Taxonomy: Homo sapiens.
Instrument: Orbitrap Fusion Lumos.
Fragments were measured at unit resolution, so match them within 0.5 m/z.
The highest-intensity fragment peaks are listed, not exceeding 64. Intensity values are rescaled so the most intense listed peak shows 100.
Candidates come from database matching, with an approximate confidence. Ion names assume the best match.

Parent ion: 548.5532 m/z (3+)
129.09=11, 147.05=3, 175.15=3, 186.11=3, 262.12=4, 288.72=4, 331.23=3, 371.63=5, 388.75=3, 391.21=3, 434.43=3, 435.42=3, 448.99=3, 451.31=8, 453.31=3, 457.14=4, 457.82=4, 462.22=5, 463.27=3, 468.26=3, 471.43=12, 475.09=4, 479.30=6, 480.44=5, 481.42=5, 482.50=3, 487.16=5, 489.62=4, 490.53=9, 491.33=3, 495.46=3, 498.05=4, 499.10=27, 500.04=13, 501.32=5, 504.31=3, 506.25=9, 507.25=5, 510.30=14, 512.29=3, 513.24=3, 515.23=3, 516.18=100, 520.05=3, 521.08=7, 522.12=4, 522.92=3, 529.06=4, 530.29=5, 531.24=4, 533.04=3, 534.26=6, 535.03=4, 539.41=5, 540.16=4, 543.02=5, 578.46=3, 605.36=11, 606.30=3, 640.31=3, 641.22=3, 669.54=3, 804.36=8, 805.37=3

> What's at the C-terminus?
Arginine, R.

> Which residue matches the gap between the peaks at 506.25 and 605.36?
The gap equals 99.11 and corresponds to valine (V), which has a residue mass of 99.07.

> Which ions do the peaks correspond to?
y1 +R 175.15, y2 +S 262.12, y3 +E 391.21, y4 +D 506.25, y5 +V 605.36, b4 515.23, b12^3 490.53, b7-H3PO4 804.36, b8-H3PO4^2 471.43, b10-H3PO4^2 578.46, precursor-H3PO4^3 516.18, y5 13C 606.30, b7-H3PO4 13C 805.37

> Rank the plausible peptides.
NRDEGS(ph)YHVDESR
Reliability: 0.99

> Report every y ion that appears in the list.
y1, y2, y3, y4 and y5.

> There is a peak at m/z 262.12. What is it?
You are looking at y2 at m/z 262.12, which corresponds to the last 2 residues (SR), charge 1+.

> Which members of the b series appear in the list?
b4 and b12.

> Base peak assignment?
You are looking at precursor-H3PO4^3 at m/z 516.18, which corresponds to the whole peptide after loss of phosphoric acid.